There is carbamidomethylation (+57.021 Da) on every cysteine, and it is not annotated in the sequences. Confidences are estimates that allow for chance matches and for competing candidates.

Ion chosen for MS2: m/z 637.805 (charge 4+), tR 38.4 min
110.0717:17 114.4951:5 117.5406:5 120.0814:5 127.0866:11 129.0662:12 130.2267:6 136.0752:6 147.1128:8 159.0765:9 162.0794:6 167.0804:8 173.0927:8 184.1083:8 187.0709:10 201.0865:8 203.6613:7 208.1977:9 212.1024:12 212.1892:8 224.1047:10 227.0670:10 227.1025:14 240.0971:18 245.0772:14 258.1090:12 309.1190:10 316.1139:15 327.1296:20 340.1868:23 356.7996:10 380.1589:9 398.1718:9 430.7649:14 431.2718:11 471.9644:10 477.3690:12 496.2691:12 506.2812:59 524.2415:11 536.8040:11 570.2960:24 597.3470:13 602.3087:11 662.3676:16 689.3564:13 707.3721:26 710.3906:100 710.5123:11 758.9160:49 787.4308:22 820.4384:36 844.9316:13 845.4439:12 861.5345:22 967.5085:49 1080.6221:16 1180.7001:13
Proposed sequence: EQSAEDAEDGPPELLFIHGGHTAK (high)
Formula: C110H166N30O40 | Calculated mass: 2547.1878 Da | Intensity explained: 65% | Bonds covered: 11 of 23 | Order not fixed by the main ion series: E1-Q2, S3-E8, P12-E13, G19-A23
Ions assigned: {"imm H": 110.0717, "imm F": 120.0814, "y1": 147.1128, "int. SA": 159.0765, "int. TA": 173.0927, "int. DA": 187.0709, "int. AE": 201.0865, "int. ED-H2O": 227.0670, "int. PE": 227.1025, "b2-H2O": 240.0971, "int. ED": 245.0772, "b2": 258.1090, "int. AED": 316.1139, "b3-H2O": 327.1296, "int. PEL": 340.1868, "b4-H2O": 398.1718, "y14+++": 506.2812, "y6": 570.2960, "y11++": 597.3470, "y7-H2O": 689.3564, "y7": 707.3721, "y13++": 710.3906, "y14++": 758.9160, "y15++": 787.4308, "y8": 820.4384, "y16++": 844.9316, "y9": 967.5085}

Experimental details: Species sampled: Homo sapiens. Peptide fragmentation: HCD.